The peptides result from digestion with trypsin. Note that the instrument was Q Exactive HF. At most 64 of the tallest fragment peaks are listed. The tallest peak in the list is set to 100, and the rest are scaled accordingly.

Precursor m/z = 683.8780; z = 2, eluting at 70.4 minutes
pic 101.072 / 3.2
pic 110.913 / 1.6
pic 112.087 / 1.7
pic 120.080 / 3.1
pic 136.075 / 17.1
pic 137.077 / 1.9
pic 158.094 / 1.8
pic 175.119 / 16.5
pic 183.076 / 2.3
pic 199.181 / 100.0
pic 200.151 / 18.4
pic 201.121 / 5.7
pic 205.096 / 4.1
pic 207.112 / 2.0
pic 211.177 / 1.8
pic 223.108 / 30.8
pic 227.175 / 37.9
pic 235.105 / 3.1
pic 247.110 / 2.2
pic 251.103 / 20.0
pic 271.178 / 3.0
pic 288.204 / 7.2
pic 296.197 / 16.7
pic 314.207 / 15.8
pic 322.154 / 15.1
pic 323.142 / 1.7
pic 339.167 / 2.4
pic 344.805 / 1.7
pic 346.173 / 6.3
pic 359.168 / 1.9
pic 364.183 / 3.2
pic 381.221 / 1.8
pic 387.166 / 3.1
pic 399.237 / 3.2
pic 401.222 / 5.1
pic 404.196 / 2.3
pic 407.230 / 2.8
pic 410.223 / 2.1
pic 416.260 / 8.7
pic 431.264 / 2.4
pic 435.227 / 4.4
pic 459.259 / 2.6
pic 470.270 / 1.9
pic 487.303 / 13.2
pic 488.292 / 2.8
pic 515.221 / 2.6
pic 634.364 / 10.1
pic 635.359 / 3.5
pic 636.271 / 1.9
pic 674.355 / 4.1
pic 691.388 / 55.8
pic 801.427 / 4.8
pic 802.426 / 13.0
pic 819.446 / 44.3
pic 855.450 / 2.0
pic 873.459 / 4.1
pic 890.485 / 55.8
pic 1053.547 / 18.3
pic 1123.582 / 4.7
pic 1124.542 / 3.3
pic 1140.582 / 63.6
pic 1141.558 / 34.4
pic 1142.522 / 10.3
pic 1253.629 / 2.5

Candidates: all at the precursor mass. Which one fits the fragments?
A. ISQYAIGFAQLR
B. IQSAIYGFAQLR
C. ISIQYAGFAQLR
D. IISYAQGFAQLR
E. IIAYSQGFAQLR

D
Matched b and y fragment ions: 7 for A, 6 for B, 9 for C, 13 for D and 10 for E.

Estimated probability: 0.99
What each peak is: 175.12 (y1); 288.20 (y2); 416.26 (y3); 487.30 (y4); 634.36 (y5); 691.39 (y6); 819.45 (y7); 410.22 (y7 2+); 890.49 (y8); 1053.55 (y9); 1140.58 (y10); 227.18 (b2); 314.21 (b3); 158.09 (y1-NH3); 271.18 (y2-NH3); 399.24 (y3-NH3); 470.27 (y4-NH3); 674.36 (y6-NH3); 802.43 (y7-NH3); 873.46 (y8-NH3); 296.20 (b3-H2O); 459.26 (b4-H2O); 199.18 (a2); 201.12 (int IS); 205.10 (int GF); 223.11 (int SY-CO); 251.10 (int SY); 435.23 (int ISYA); 101.07 (imm. Q); 112.09 (imm. R-NH3); 120.08 (imm. F); 136.08 (imm. Y); 137.08 (imm. Y iso1)